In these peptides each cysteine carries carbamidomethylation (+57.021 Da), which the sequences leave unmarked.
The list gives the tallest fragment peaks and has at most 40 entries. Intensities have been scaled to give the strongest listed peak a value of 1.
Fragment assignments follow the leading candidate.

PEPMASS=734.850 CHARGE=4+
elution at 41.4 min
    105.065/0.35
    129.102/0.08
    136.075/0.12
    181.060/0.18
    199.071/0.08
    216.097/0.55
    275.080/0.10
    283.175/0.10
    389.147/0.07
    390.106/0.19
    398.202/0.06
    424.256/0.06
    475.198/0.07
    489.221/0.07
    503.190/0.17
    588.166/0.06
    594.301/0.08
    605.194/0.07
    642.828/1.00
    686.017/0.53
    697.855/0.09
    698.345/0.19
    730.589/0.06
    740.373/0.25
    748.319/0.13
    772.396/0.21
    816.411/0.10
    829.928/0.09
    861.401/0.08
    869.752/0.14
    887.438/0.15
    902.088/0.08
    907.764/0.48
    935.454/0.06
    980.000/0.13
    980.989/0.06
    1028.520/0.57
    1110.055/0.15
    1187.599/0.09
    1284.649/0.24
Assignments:
489.221: y4
748.319: y6
861.401: y7
1187.599: y10
594.301: y10++
1284.649: y11
642.828: y11++
829.928: y14++
887.438: y15++
980.000: y17++
1028.520: y18++
686.017: y18+++
1110.055: y19++
740.373: y19+++
816.411: y21+++
869.752: y22+++
907.764: y23+++
216.097: b2
605.194: b5
697.855: y12-H2O++
698.345: y12-NH3++
199.071: b2-NH3
588.166: b5-NH3
730.589: prec-NH3++++
275.080: NC internal
283.175: PGK internal
389.147: CDI internal
390.106: NCD internal
398.202: PGKD internal
424.256: PPTK internal
503.190: NCDI internal
136.075: Y immonium
Sequences that fit:
- SQNCDIYPGKDFVQPPTKICVGCPR (99%)
Calculated monoisotopic mass: 2935.3779 Da; Share of listed intensity explained: 85%; Backbone bonds with an ion: 14 of 24; Protein match: Kininogen-1 (KNG1, P01042); Organism: Homo sapiens; Neutral mass: 2935.371 Da

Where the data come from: In terms of species, the sample is from Homo sapiens. Fragmentation type: HCD.